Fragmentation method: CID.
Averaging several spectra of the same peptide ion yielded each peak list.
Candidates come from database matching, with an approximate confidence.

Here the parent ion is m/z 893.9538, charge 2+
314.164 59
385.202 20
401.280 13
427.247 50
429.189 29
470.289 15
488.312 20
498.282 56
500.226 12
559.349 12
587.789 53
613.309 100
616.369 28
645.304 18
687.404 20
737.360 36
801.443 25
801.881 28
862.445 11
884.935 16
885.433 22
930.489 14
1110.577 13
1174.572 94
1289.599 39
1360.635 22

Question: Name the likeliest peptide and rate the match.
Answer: AIELADPM[Oxidation]ENAGASLIR
Certainty: 0.99
Next best: none

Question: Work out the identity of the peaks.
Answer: b3+ (314.16), y3+ (401.28), b4+ (427.25), int ELAD (429.19), a5+ (470.29), y4+ (488.31), b5+ (498.28), y5+ (559.35), y11++ (587.79), b6+ (613.31), y6+ (616.37), y12++ (645.30), y7+ (687.40), y14++ (737.36), y8+ (801.44), y15++ (801.88), parent-H2O++ (884.94), parent-NH3++ (885.43), y9+ (930.49), y11-CH4SO+ (1110.58), y11+ (1174.57), y12+ (1289.60), y13+ (1360.64)